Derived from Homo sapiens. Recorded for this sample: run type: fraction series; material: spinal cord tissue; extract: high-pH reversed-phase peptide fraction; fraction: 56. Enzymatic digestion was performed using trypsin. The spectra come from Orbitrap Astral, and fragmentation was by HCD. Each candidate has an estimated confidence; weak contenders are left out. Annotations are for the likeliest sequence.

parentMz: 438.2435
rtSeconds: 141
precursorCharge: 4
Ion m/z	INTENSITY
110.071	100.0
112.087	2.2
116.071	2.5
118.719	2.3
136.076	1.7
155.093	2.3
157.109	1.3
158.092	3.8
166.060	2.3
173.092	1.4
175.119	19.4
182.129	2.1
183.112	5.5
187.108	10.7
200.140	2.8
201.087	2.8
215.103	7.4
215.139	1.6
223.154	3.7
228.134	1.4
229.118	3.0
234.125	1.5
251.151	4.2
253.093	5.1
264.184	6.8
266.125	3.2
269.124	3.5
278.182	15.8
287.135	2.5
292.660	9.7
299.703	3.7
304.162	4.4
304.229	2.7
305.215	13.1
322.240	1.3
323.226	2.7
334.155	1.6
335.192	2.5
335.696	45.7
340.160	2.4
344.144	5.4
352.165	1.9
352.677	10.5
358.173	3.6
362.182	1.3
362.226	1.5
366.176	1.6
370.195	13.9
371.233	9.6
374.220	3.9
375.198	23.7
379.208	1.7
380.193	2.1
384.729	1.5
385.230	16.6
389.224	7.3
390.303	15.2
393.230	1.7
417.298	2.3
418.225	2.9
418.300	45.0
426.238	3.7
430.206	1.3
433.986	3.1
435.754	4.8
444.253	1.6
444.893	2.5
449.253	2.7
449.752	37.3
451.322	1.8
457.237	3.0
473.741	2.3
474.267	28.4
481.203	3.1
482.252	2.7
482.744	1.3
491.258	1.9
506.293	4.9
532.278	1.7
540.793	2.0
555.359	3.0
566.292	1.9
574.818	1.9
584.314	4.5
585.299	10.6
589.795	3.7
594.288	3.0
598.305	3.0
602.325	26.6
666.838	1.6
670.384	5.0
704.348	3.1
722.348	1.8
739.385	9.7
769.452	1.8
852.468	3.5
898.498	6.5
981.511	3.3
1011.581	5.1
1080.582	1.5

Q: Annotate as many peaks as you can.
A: y1 = 175.119, y2 = 304.162, y3 = 375.198, y4 = 474.267, y5 = 602.325, y6 = 739.385, y6++ = 370.195, y7 = 852.468, y8 = 981.511, y8++ = 491.258, y9 = 1080.582, y9++ = 540.793, y10++ = 598.305, y11++ = 666.838, y11+++ = 444.893, b1 = 418.300, b2 = 555.359, b2++ = 278.182, b3 = 670.384, b3++ = 335.696, b4 = 769.452, b4++ = 385.230, b5 = 898.498, b5++ = 449.752, b6 = 1011.581, b6++ = 506.293, b7++ = 574.818, b8+++ = 426.238, y1-H2O = 157.109, y1-NH3 = 158.092, y2-NH3 = 287.135, y3-NH3 = 358.173, y4-NH3 = 457.237, y5-H2O = 584.314, y5-NH3 = 585.299, y5-H2O++ = 292.660, y7-NH3++ = 418.225, y8-H2O++ = 482.252, y8-NH3++ = 482.744, y9-NH3++ = 532.278, y10-NH3++ = 589.795, a1 = 390.303, p-NH3++++ = 433.986, internal-AE-CO = 173.092, internal-DV-CO = 187.108, internal-QV-CO = 200.140, internal-AE = 201.087, internal-DV = 215.103, internal-LH-CO = 223.154, internal-QV = 228.134, internal-VE = 229.118, internal-LH = 251.151, internal-HD = 253.093, internal-HQ = 266.125, internal-DVE = 344.144, internal-ELH-H2O = 362.182, internal-LHQ = 379.208, internal-ELH = 380.193, internal-HDVE = 481.203, imm. H = 110.071, imm. R-NH3 = 112.087, intact tag = 305.215

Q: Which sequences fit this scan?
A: {"[+304.2071]-LHDVELHQVAER": 0.99}

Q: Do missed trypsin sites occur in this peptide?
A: Count: 0.